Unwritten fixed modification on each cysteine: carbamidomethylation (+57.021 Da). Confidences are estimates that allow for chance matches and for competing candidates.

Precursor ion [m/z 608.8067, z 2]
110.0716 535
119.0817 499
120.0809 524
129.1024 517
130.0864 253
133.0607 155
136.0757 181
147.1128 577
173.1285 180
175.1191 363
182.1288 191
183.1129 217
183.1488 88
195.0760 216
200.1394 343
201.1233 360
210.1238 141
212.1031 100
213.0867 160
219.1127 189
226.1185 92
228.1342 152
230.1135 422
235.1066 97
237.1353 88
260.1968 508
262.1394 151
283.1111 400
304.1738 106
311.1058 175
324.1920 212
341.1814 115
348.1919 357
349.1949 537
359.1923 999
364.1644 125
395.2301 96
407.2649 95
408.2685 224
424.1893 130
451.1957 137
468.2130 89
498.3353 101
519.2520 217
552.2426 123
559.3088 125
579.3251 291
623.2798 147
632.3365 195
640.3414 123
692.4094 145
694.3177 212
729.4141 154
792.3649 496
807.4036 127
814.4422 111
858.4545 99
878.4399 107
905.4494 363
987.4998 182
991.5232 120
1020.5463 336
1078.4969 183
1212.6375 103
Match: TQEEGLSLPDK
ID confidence: 99%
Also possible: none
Elemental formula: C51H85N13O21
Theoretical neutral mass: 1215.5983 Da
Cleavages seen: 7 of 10
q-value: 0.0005
Observed mass: 1215.599 Da
Order not fixed by the main ion series: T1-Q2, G5-L6, S7-L8
Identified fragments:
  147.1128 y1
  262.1394 y2
  359.1923 y3
  559.3088 y5
  729.4141 y7
  858.4545 y8
  987.4998 y9
  230.1135 b2
  129.1024 y1-H2O
  130.0864 y1-NH3
  341.1814 y3-H2O
  212.1031 b2-H2O
  213.0867 b2-NH3

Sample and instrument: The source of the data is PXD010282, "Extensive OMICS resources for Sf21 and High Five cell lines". Organisms in this study: Spodoptera frugiperda and Trichoplusia ni. The sample: strain: Sf21; material: cells; extract: tryptic peptides, high pH reversed-phase prefractionated; method: MaxQuant Andromeda peak list, HCD FTMS. Enzymatic digestion was performed using trypsin. The software merged each recognised isotope cluster into one peak at charge 1.